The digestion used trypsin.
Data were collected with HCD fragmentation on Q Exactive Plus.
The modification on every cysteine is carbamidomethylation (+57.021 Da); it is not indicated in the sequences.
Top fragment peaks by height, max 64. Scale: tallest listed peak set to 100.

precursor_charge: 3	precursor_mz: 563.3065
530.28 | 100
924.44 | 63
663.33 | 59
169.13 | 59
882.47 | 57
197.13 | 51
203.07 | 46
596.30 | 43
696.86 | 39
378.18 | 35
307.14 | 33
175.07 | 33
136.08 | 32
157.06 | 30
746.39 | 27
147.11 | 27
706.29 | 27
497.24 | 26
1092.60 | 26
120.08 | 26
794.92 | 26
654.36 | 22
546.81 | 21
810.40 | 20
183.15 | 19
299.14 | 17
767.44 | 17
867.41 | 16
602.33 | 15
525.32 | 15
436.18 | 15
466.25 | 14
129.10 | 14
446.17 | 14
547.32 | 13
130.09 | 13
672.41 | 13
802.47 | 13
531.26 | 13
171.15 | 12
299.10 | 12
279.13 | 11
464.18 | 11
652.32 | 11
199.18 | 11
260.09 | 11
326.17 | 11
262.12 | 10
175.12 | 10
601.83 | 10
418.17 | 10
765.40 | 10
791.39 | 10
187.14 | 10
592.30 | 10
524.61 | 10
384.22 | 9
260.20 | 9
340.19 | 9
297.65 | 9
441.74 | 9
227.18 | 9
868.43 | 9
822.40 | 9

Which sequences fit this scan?
VPVGDQPIDIEHQIK (secure)

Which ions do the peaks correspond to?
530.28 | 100 y14+++
924.44 | 63 none
663.33 | 59 none
169.13 | 59 a2+
882.47 | 57 y7+
197.13 | 51 b2+
203.07 | 46 none
596.30 | 43 b6+
696.86 | 39 y12++
378.18 | 35 none
307.14 | 33 none
175.07 | 33 none
136.08 | 32 none
157.06 | 30 none
746.39 | 27 y13++
147.11 | 27 y1+
706.29 | 27 none
497.24 | 26 internal-PVGDQ
1092.60 | 26 y9+
120.08 | 26 none
794.92 | 26 y14++
654.36 | 22 y5+
546.81 | 21 y9++
810.40 | 20 none
183.15 | 19 none
299.14 | 17 none
767.44 | 17 y6+
867.41 | 16 none
602.33 | 15 y10-NH3++
525.32 | 15 y4+
436.18 | 15 none
466.25 | 14 none
129.10 | 14 y1-H2O+
446.17 | 14 none
547.32 | 13 none
130.09 | 13 y1-NH3+
672.41 | 13 none
802.47 | 13 none
531.26 | 13 none
171.15 | 12 none
299.10 | 12 none
279.13 | 11 none
464.18 | 11 none
652.32 | 11 none
199.18 | 11 none
260.09 | 11 none
326.17 | 11 internal-PID
262.12 | 10 none
175.12 | 10 none
601.83 | 10 y10-H2O++
418.17 | 10 none
765.40 | 10 none
791.39 | 10 none
187.14 | 10 none
592.30 | 10 none
524.61 | 10 none
384.22 | 9 y6++
260.20 | 9 y2+
340.19 | 9 none
297.65 | 9 none
441.74 | 9 y7++
227.18 | 9 none
868.43 | 9 none
822.40 | 9 none
Probable second peptide in the scan: SDGGFVWACK, charge 2, m/z 563.75; its peaks: 203.07 b2+, 260.09 b3+, 307.14 y2+, 378.18 y3+, 464.18 b5+, 663.33 y5+, 810.40 y6+, 867.41 y7+, 924.44 y8+